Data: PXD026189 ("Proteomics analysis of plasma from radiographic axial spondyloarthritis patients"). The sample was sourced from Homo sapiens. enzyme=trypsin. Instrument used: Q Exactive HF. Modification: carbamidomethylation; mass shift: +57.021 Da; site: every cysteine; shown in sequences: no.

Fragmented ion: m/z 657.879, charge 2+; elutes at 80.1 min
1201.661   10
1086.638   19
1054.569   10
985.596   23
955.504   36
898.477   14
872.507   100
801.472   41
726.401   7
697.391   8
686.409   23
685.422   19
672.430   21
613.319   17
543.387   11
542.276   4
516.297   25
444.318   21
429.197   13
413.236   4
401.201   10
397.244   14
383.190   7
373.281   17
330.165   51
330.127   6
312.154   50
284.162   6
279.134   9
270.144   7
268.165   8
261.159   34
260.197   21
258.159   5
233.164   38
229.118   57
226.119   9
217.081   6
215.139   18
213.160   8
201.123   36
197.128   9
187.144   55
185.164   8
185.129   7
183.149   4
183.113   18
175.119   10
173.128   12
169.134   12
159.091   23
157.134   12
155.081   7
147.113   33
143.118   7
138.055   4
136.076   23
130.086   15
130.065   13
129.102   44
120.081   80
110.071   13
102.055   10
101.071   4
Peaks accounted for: 147.113 = y1 +K; 260.197 = y2 +L; 373.281 = y3 +L; 444.318 = y4 +A; 543.387 = y5 +V; 672.430 = y6 +E; 801.472 = y7 +Q[Deamidated]; 872.507 = y8 +A; 985.596 = y9 +L; 1086.638 = y10 +T; 1201.661 = y11 +D; 229.118 = b2 +LD; 330.165 = b3 +T; 129.102 = y1-H2O; 130.086 = y1-NH3; 312.154 = b3-H2O; 201.123 = a2; 157.134 = int LA-CO; 185.129 = int LA; 187.144 = int TL-CO; 197.128 = int TL-H2O; 215.139 = int TL; 217.081 = int DT; 330.127 = int AQ[Deamidated]E; 401.201 = int DTLA; 413.236 = int EVAL; 429.197 = int AQ[Deamidated]EV; 102.055 = immonium E
Best match: LDTLAQ[Deamidated]EVALLK
Probability correct: 99%
Modifications: deamidation on Q6; Formula: C59H103N13O20; Share of listed intensity explained: 57%; Cleavages seen: 11 of 11; From protein: Tetranectin (CLEC3B, P05452); Species: Homo sapiens; Observed mass: 1313.743 Da; Order not shown by the fragments: none